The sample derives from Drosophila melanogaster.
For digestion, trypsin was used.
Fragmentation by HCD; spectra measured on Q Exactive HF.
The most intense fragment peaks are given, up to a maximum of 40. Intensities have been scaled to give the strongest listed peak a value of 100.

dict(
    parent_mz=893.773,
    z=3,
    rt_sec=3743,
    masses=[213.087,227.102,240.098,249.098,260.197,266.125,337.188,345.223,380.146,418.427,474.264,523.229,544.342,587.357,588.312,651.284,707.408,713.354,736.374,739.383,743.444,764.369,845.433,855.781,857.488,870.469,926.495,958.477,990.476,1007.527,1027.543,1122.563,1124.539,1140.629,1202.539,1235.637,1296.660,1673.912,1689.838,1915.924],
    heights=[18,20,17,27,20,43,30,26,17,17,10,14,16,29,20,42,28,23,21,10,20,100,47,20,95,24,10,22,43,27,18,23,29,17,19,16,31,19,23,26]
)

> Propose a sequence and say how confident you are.
HQEQQLPEPDLELDHYYGLNLK
Probability correct: 0.99

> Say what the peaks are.
213.087 (int(PD)), 227.102 (int(PE)), 249.098 (b2-NH3), 260.197 (y2), 266.125 (b2), 523.229 (b4), 544.342 (y5), 651.284 (b5), 707.408 (y6), 736.374 (a6), 739.383 (y12^2), 764.369 (b6), 845.433 (y14^2), 870.469 (y7), 958.477 (y16^2), 990.476 (b8), 1007.527 (y8), 1122.563 (y9), 1202.539 (b10), 1235.637 (y10), 1689.838 (y14), 1915.924 (y16)

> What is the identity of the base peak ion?
At m/z 764.369 the ion is b6, which denotes the first 6 residues (HQEQQL), charge 1+.

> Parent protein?
Mitochondrial assembly of ribosomal large subunit protein 1 (312, Q9W0F9), residues 74 to 95.

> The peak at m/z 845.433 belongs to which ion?
m/z 845.433, ion y14^2, the last 14 residues (PDLELDHYYGLNLK), charge 2+.